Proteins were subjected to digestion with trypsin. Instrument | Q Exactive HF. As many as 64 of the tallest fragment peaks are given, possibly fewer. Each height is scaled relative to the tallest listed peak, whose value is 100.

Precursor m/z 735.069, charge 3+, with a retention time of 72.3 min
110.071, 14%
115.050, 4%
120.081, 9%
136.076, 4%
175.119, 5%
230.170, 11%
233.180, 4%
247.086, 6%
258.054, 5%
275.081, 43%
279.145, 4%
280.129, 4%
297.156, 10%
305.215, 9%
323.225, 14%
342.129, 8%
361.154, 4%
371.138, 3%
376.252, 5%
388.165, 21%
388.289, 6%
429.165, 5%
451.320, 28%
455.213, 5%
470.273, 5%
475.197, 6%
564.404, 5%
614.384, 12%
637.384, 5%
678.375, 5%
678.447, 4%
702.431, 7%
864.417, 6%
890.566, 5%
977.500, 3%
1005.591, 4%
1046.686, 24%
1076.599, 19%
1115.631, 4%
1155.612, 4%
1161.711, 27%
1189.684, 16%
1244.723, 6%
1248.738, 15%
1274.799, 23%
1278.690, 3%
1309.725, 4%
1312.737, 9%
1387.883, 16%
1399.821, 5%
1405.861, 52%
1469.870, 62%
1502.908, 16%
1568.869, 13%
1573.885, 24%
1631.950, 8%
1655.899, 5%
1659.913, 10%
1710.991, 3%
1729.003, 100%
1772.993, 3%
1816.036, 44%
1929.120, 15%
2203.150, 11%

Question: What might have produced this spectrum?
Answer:
- NC(+57.02)LSPEDIIDK(+304.21)YK(+304.21), high

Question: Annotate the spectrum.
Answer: {"451.320": "y1", "614.384": "y2", "1046.686": "y3", "1161.711": "y4", "1274.799": "y5", "1387.883": "y6", "1502.908": "y7", "1631.950": "y8", "1729.003": "y9", "1816.036": "y10", "1929.120": "y11", "275.081": "b2", "388.165": "b3", "475.197": "b4", "1710.991": "y9-H2O", "258.054": "b2-NH3", "371.138": "b3-NH3", "247.086": "a2", "342.129": "int(PED)", "361.154": "int(C(+57.02)LS)", "455.213": "int(PEDI)", "136.076": "imm Y", "305.215": "whole tag"}

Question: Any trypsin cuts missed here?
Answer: 1 skipped, after K11.